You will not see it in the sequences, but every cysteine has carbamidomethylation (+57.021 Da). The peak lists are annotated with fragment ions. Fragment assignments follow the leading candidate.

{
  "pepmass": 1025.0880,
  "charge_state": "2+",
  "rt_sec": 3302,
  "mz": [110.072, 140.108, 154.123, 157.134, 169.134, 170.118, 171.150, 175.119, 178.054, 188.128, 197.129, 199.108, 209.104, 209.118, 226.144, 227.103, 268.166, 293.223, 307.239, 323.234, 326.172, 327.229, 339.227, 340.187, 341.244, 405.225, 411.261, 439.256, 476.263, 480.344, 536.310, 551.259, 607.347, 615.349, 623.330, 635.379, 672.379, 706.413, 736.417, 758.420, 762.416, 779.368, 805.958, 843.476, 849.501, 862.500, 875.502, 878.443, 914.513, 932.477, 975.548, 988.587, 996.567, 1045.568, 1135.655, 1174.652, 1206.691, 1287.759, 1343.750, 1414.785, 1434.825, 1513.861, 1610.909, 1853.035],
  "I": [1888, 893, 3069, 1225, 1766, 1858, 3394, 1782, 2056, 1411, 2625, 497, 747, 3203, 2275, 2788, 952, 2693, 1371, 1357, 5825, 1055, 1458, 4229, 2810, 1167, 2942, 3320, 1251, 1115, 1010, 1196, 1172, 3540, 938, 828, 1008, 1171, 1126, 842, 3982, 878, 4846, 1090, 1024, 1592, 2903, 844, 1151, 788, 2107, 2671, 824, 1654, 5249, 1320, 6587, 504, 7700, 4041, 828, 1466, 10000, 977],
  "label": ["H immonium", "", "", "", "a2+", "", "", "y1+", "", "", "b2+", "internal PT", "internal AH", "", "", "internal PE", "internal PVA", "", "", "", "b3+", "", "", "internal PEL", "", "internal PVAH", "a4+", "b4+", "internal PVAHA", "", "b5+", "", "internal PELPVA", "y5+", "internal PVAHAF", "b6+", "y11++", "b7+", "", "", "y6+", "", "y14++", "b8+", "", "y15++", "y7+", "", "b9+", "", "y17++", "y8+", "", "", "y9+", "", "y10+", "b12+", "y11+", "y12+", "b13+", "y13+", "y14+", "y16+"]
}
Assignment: VPELPVAHAFLLFPTIER (highly likely, 90%)
PTMs: none
Chemical formula: C99H153N23O24
Monoisotopic mass: 2048.1459 Da
Precursor error: +7.6 ppm
Bond coverage: 14 of 17
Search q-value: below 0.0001
From protein: Lipid droplet-associated hydrolase (Ldah, A0AAR0Q0P9)
Position in protein: 153-170
Protein's organism: Mus musculus
Measured neutral mass: 2048.161 Da
Order not fixed by the main ion series: P14-E17

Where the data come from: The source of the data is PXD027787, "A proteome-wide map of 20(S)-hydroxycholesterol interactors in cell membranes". Derived from Mus musculus. Recorded for this sample: strain: NIH3T3; material: cell lysate; extract: biotinylated 20(S)-hydroxycholesterol probe pulldown. Digestion of the proteins employed trypsin. The method of fragmentation was HCD.